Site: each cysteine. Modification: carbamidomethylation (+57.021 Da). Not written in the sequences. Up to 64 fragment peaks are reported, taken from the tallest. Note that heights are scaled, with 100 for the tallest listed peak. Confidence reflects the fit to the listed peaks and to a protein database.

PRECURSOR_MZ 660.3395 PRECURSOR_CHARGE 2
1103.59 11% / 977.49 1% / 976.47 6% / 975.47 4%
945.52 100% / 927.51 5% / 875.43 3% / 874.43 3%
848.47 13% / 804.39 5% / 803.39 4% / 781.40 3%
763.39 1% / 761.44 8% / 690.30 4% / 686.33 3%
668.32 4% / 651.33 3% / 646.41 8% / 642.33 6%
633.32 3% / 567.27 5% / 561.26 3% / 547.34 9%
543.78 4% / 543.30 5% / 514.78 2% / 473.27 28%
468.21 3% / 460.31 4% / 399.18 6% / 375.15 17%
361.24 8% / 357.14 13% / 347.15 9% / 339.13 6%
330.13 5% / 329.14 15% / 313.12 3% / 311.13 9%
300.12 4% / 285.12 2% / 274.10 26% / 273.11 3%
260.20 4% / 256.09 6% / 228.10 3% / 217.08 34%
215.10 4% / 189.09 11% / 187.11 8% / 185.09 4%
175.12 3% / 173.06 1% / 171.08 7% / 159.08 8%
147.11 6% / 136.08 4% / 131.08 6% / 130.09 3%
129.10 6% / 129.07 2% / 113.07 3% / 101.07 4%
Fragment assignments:
  945.52 y9
  217.08 b2
  473.27 y9++
  274.10 b3
  375.15 b4
  357.14 b4-H2O
  848.47 y8
  1103.59 y11
  189.09 a2
  347.15 a4
  547.34 y5
  361.24 y3
  159.08 internal-GT
  187.11 internal-VS
  761.44 y7
  646.41 y6
  129.10 y1-H2O
  399.18 internal-PSDV
  131.08 internal-GT-CO
  256.09 b3-H2O
  147.11 y1
  543.30 y11-H2O++
  927.51 y9-H2O
  460.31 y4
  260.20 y2
  185.09 internal-PS
  300.12 internal-PSD
  651.33 p-H2O++
  130.09 y1-NH3
  514.78 y10-H2O++
  173.06 internal-DG
Proposed sequence: TDGTPSDVSVTLK
ID confidence: confident, 99%
Modified residues: none
Calculated mass: 1318.6616 Da
Intensity explained: 73%
Taxon: Nasonia vitripennis
Neutral mass: 1318.664 Da
Order not shown by the fragments: T1-D2
Likely interfering peptide: DVQTALEEEQR, 2+, precursor 659.32. Ions: y1 175.12, b2 215.10, y4 561.26, y5 690.30, y6 803.39, y7 874.43, y8 975.47

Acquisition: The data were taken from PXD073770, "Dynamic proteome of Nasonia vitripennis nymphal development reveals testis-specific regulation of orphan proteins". Source species: Nasonia vitripennis. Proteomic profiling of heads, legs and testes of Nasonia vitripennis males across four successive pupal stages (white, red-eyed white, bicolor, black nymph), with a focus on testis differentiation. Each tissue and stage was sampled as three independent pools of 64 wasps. Enzymatic digestion was performed using trypsin. Run on Q Exactive HF.